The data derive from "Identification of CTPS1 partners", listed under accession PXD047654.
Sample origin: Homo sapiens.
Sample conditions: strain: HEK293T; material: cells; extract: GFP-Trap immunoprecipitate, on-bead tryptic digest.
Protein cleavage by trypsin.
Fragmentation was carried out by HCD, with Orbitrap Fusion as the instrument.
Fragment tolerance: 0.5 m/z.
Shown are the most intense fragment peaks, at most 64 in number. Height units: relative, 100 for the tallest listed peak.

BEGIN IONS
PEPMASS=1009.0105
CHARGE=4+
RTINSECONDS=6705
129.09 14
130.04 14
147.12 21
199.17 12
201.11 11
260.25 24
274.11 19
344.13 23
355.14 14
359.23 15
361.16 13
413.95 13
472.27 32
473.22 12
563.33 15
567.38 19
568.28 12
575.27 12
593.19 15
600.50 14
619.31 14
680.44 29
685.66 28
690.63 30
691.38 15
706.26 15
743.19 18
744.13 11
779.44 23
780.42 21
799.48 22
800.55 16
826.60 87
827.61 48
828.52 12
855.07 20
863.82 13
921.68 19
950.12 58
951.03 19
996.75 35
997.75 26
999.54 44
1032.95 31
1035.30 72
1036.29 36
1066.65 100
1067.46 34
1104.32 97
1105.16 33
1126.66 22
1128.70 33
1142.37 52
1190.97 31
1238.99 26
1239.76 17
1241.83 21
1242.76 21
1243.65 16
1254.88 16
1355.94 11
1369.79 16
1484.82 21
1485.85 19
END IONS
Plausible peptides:
  CSEGSFLLTTFPRPVTVEPMDQLDDEEGLPEKLVIK	near certain
Modifications: none
Chemical formula: C179H286N42O59S2
Calculated mass: 4032.0112 Da
Precursor mass error: +0.4 ppm
Matched intensity: 59%
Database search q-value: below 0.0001
Source protein: Non-POU domain-containing octamer-binding protein (NONO, Q15233)
Residues: 208-243
Residues whose order the peaks leave open: C1-E3, G4-S5, F6-L7, T10-F11, P12-E18, P19-D21, G28-L29, P30-E31
Ion assignments: 147.12 = y1 | 260.25 = y2 | 359.23 = y3 | 472.27 = y4 | 600.50 = y5 | 826.60 = y7 | 413.95 = y7(2+) | 996.75 = y9 | 563.33 = y10(2+) | 1254.88 = y11 | 1369.79 = y12 | 685.66 = y12(2+) | 1484.82 = y13 | 743.19 = y13(2+) | 799.48 = y14(2+) | 863.82 = y15(2+) | 1035.30 = y18(2+) | 690.63 = y18(3+) | 950.12 = y25(3+) | 1032.95 = y27(3+) | 1066.65 = y28(3+) | 1104.32 = y29(3+) | 1190.97 = y31(3+) | 1238.99 = y33(3+) | 129.09 = y1-H2O | 593.19 = b6-H2O | 706.26 = b7-H2O | 473.22 = y4 M+1 | 827.61 = y7 M+1 | 997.75 = y9 M+1 | 1485.85 = y13 M+1